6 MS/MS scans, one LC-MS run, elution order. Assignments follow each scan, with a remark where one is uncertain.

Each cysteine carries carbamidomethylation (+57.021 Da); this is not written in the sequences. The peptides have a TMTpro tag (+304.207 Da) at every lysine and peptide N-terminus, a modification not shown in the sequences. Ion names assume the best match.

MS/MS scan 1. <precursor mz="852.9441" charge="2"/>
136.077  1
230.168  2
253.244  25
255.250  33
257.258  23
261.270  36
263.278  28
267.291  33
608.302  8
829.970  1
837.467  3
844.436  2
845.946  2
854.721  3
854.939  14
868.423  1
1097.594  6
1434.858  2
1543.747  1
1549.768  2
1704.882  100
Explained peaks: [(837.467, "y6"), (1097.594, "y8 +PY"), (608.302, "b3 +MGD"), (868.423, "b5 +PY"), (844.436, "p-NH3++"), (1704.882, "p"), (136.077, "immonium Y")]
Peptide candidates:
1) MGDPYGSGGQK - low
Neutral mass: 1703.874 Da

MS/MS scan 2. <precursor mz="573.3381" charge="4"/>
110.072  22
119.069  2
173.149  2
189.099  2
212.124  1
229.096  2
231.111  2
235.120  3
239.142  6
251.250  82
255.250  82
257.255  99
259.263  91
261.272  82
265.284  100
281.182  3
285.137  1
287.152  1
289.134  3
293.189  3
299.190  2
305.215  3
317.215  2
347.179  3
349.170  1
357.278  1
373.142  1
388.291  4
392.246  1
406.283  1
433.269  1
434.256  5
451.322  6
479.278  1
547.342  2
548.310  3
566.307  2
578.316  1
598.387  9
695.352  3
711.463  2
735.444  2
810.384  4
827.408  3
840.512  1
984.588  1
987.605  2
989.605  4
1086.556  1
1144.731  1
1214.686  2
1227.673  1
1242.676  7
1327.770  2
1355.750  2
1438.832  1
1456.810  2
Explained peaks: [(451.322, "y1 +K"), (598.387, "y2 +F"), (735.444, "y3 +H"), (392.246, "b1 +S"), (479.278, "b2 +S"), (566.307, "b3 +S"), (695.352, "b4 +E"), (810.384, "b5 +D"), (1242.676, "b6 +K"), (1355.750, "b7 +I"), (1456.810, "b8 +T"), (1214.686, "a6"), (1327.770, "a7"), (110.072, "immonium H"), (305.215, "intact tag")]
Peptide candidates:
1) SSSEDKITVHFK - high
Elemental formula: C84[13C]21H171N19[15N]6O30
Backbone bonds with an ion: 11 of 11
Neutral mass: 2289.323 Da
Specificity: one end was not made by the enzyme

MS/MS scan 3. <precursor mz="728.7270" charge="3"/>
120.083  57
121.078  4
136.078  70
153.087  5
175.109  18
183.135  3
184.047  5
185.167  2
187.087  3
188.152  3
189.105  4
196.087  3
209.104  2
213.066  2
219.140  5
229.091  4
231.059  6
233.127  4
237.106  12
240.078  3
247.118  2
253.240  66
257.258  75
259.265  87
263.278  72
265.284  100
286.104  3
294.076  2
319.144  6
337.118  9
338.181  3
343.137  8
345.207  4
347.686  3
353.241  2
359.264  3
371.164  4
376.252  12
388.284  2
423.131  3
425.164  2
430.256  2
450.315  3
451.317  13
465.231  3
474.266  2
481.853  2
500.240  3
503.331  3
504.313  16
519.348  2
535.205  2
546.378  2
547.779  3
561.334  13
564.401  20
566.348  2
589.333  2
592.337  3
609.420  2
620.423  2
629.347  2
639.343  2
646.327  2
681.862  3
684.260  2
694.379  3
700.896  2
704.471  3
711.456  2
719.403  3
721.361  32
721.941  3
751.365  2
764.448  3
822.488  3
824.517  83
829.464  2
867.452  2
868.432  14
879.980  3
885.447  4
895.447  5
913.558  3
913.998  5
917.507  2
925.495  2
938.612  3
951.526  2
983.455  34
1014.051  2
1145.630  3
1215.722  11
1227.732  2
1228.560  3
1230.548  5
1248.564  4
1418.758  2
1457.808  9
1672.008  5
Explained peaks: [(451.317, "y1 +K"), (564.401, "y2 +I"), (824.517, "y4 +PY"), (376.252, "b1 +A"), (504.313, "b2 +Q"), (561.334, "b3 +G"), (721.361, "b4 +C"), (868.432, "b5 +F"), (983.455, "b6 +D"), (1230.548, "b8-NH3"), (423.131, "int. CFD"), (120.083, "immonium F"), (136.078, "immonium Y")]
Peptide candidates:
1) AQGCFDYTIPYIK - very high
Elemental formula: C89[13C]14H156N18[15N]4O27S
Backbone bonds with an ion: 9 of 12
Neutral mass: 2183.159 Da
Specificity: one end was not made by the enzyme

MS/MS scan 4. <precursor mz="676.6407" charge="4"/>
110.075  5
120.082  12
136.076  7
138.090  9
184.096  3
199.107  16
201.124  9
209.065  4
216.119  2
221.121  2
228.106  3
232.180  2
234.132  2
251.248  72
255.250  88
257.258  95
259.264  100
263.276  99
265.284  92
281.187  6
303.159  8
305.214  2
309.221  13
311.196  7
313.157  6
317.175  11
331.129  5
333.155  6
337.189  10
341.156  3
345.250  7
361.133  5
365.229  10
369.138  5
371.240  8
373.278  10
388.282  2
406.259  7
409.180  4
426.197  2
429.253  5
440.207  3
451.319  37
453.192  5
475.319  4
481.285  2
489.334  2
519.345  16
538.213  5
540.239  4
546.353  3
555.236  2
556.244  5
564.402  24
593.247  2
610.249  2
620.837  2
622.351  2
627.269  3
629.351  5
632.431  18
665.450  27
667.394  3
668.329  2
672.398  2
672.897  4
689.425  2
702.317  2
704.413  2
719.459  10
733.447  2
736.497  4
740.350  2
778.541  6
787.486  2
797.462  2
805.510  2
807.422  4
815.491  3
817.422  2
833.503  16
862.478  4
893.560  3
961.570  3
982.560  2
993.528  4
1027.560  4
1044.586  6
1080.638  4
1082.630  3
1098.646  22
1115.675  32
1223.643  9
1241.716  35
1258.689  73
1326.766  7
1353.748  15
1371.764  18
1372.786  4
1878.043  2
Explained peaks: [(451.319, "y1 +K"), (564.402, "y2 +L"), (665.450, "y3 +T"), (778.541, "y4 +I"), (893.560, "y5 +D"), (406.259, "b1 +T"), (519.345, "b2 +I"), (632.431, "b3 +L"), (719.459, "b4 +S"), (833.503, "b5 +N"), (961.570, "b6 +Q"), (1044.586, "b7 +T[Dehydrated]"), (1258.689, "b9 +VD"), (1371.764, "b10 +I"), (815.491, "b5-H2O"), (1027.560, "b7-NH3"), (1353.748, "b10-H2O"), (805.510, "a5"), (426.197, "int. QT[Dehydrated]VD"), (555.236, "int. PENVD"), (305.214, "intact tag")]
Peptide candidates:
1) TILSNQT[Dehydrated]VDIPENVDITLK - moderate
2) TILSNQTVD[Dehydrated]IPENVDITLK - very low
Neutral mass: 2702.534 Da

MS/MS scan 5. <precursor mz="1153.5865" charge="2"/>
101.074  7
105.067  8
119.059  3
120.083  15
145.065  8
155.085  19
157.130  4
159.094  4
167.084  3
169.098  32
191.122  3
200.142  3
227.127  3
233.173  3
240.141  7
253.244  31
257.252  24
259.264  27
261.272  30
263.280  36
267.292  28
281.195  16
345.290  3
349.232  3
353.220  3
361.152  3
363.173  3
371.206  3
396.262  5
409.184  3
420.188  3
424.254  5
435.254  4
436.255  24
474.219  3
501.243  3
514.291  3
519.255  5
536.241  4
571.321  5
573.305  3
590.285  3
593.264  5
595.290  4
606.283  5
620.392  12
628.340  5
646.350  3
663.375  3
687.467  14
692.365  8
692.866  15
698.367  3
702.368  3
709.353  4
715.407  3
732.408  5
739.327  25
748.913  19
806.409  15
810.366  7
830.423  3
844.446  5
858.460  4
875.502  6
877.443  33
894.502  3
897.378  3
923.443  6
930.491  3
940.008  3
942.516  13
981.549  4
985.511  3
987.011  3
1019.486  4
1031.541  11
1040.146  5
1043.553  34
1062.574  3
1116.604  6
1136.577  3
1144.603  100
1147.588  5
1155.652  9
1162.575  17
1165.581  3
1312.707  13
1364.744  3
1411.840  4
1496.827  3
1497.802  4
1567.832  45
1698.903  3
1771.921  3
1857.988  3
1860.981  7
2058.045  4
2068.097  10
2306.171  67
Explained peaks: [(739.327, "y7"), (810.366, "y8 +A"), (923.443, "y9 +L"), (1162.575, "y12 +PAA"), (436.255, "b1 +M"), (806.409, "b5"), (877.443, "b6 +A"), (1144.603, "b9 +PGI"), (1312.707, "b11 +PA"), (1496.827, "b13 +AL"), (1567.832, "b14 +A"), (1771.921, "b16 +FG"), (2068.097, "b19-H2O"), (1116.604, "a9"), (2306.171, "p"), (353.220, "int. IPAA"), (420.188, "int. FGSQ"), (424.254, "int. PAALA"), (571.321, "int. PAALAF"), (120.083, "immonium F")]
Peptide candidates:
1) MPGTDAPGIPAALAFGSQVSD - high
Elemental formula: C95[13C]7H161N23[15N]2O33S
Backbone bonds with an ion: 9 of 20
Neutral mass: 2305.158 Da
Specificity: one end was not made by the enzyme

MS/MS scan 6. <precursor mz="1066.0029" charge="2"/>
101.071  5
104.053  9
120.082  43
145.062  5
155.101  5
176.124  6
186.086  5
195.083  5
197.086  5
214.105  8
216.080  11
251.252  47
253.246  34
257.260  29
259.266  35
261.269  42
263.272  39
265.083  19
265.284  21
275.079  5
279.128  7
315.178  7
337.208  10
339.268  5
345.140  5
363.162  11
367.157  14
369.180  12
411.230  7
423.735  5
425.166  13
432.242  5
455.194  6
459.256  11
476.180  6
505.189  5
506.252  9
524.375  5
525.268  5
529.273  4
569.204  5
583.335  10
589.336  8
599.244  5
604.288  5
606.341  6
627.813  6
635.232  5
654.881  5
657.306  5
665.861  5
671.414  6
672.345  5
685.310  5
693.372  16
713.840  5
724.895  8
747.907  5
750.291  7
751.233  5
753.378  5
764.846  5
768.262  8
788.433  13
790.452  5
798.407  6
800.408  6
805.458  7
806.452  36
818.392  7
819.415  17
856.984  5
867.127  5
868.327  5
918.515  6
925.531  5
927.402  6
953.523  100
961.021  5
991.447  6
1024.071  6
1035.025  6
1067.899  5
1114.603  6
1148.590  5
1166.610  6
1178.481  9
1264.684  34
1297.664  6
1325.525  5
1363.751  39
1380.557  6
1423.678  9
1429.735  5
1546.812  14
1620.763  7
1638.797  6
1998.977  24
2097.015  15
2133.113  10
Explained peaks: [(768.262, "y6"), (1178.481, "y10"), (606.341, "b3 +DVS"), (693.372, "b4 +S"), (806.452, "b5 +L"), (953.523, "b6 +F"), (1264.684, "b9 +PDV"), (1363.751, "b10 +V"), (345.140, "y3-H2O"), (476.180, "y4-H2O"), (751.233, "y6-NH3"), (925.531, "a6"), (505.189, "int. VNCM"), (525.268, "int. PDVVN"), (101.071, "immonium Q"), (104.053, "immonium M"), (120.082, "immonium F")]
Peptide candidates:
1) DVSSLFPDVVNCMQTD - moderate
Neutral mass: 2129.991 Da

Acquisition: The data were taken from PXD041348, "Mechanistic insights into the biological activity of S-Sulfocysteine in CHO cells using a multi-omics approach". The sample was prepared from Cricetulus griseus. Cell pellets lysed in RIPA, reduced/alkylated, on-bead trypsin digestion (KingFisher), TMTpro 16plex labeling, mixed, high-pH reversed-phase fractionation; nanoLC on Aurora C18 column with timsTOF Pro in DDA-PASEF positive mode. Conditions of this sample: run type: fraction series; strain: CHO-K1 GS; material: cells; extract: tryptic peptides, high pH reversed-phase fraction; fraction: fraction 3. The proteins had been digested by trypsin. MS used: timsTOF Pro.